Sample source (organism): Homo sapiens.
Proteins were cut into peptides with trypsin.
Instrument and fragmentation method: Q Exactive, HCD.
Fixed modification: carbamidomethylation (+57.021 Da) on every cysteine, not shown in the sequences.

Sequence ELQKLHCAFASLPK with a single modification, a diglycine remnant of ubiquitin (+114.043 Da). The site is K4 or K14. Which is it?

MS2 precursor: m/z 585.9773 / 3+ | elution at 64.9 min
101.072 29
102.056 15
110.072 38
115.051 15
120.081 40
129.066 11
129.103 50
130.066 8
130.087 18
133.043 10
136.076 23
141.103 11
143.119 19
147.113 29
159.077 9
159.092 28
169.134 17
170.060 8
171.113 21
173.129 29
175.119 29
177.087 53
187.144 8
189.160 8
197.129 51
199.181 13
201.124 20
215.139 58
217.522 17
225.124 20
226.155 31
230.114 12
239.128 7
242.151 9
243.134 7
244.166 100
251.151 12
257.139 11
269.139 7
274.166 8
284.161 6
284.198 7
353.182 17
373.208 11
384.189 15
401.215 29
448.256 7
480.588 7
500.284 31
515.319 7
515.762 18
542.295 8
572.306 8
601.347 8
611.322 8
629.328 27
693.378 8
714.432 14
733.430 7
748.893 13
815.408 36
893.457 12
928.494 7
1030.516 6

y1 at 147.113, y2 at 244.166 and y9²⁺ at 515.762 will fit K4 but will not fit K14. The modification is on K4: ELQK(+114.04)LHCAFASLPK.

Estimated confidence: almost certain, 99%
Explained peaks: y1 147.113, y2 244.166, y5 515.319, y7 733.430, y8 893.457, y9 1030.516, y9²⁺ 515.762, y10²⁺ 572.306, y11²⁺ 693.378, b2 243.134, y1-H2O 129.103, y1-NH3 130.087, y2-H2O 226.155, y12-NH3²⁺ 748.893, b2-H2O 225.124, b3-H2O 353.182, a1 102.056, a2 215.139, Q immonium 101.072, H immonium 110.072, F immonium 120.081, C(cam) immonium 133.043